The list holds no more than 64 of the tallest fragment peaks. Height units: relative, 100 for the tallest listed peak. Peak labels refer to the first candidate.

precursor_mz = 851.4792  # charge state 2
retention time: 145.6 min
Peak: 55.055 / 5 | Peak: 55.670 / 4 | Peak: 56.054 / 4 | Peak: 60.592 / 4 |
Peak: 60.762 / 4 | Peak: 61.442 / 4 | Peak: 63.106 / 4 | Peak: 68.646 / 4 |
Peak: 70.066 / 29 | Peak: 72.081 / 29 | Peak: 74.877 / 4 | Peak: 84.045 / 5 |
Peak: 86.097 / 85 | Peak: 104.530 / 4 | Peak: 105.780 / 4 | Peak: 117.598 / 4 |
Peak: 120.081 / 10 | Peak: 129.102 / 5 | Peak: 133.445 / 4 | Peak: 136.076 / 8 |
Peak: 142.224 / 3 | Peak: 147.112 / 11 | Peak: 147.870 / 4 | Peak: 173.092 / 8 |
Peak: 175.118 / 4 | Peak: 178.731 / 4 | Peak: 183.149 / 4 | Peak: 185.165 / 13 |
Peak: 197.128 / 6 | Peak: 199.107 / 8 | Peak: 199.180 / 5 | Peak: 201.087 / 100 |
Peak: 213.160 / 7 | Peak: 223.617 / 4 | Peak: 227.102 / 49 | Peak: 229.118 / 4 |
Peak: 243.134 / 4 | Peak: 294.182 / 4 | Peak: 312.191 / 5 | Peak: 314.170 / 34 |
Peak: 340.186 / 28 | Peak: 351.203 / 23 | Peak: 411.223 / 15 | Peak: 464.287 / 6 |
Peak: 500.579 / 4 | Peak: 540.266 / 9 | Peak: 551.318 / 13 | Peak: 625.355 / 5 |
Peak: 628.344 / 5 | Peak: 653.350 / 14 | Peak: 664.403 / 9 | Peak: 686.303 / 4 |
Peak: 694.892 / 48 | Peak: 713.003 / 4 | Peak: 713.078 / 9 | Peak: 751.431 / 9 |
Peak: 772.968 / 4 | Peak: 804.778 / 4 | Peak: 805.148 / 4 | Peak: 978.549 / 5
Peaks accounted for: 70.066 immonium P, 84.045 immonium E-H2O, 86.097 immonium L/I, 120.081 immonium F, 129.102 y1-H2O, 147.112 y1, 173.092 a2, 199.107 int PE-CO, 201.087 b2, 227.102 int PE, 243.134 int EL, 294.182 y2, 314.170 b3, 340.186 int ELP, 351.203 y3, 411.223 b4, 464.287 y4, 540.266 b5, 551.318 y5, 625.355 a6, 653.350 b6, 664.403 y6, 694.892 y13++, 751.431 y14++
Hits:
* AELPEIASNLLSLGFK: near certain
PTMs: none; Elemental formula: C78H128N18O24; Calculated mass: 1700.9349 Da; Intensity explained: 73%; Cleavages seen: 11 of 15; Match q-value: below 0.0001; Organism: Cryptococcus neoformans; Order not shown by the fragments: A1-E2, A7-L10

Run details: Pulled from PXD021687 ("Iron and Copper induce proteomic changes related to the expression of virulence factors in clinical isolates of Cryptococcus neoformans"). Biological source: Cryptococcus neoformans VNI. Recorded for this sample: strain: clinical isolate 2807 (VNI); material: cytoplasmic protein extract of yeast cells; medium: minimal medium. Digest: trypsin. Acquired on Q Exactive HF.